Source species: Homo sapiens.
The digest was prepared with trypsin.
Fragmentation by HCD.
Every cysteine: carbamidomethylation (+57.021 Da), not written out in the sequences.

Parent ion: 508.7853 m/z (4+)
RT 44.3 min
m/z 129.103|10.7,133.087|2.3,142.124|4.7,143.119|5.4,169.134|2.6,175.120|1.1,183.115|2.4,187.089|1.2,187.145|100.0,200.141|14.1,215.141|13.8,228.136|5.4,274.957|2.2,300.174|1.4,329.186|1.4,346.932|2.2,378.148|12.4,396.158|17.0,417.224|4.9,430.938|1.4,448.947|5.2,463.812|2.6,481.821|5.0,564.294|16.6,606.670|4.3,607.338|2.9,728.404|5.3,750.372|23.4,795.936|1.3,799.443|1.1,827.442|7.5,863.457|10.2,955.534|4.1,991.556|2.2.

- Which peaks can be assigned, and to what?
  a2+	187.145
y5+	750.372
y4+	564.294
internal IN-CO	200.141
b2+	215.141
y6+	863.457
internal IN	228.136
y3+	417.224
y14+++	606.670
y7+	991.556
b3+	329.186
internal IW	300.174
y12++	795.936
y1+	175.120

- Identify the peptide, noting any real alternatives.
  TINLTDRQVKIWFQNR (firm)

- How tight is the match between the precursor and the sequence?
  +5.3 ppm, based on a calculated m/z of 508.7826.